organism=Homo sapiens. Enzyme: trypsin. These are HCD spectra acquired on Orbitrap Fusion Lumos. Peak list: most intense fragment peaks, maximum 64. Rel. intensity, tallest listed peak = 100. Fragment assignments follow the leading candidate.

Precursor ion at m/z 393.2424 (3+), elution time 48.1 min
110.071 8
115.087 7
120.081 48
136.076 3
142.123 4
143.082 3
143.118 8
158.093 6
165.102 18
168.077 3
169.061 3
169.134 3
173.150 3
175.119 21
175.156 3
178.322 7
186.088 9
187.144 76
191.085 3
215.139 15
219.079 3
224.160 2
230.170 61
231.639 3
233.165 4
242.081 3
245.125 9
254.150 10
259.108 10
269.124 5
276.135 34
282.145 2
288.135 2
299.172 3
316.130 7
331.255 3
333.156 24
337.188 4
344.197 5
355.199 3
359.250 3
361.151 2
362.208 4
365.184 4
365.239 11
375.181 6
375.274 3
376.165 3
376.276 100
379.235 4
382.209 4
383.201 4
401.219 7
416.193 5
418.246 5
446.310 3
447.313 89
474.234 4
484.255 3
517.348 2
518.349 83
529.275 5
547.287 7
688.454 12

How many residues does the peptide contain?
The peptide has 9 residues.

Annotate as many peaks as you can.
376.276 = y1 +K(tmt); 447.313 = y2 +A; 224.160 = y2(2+); 518.349 = y3 +A; 688.454 = y5 +GI; 215.139 = b2 +TI; 362.208 = b3 +F; 547.287 = b5 +QG; 359.250 = y1-NH3; 344.197 = b3-H2O; 529.275 = b5-H2O; 187.144 = a2; 115.087 = AA-CO internal; 143.082 = AA internal; 158.093 = QG-CO internal; 186.088 = QG internal; 276.135 = FQ internal; 299.172 = QGI internal; 333.156 = FQG internal; 120.081 = immonium F; 230.170 = whole tag

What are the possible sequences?
TIFQGIAAK(tmt) - 99%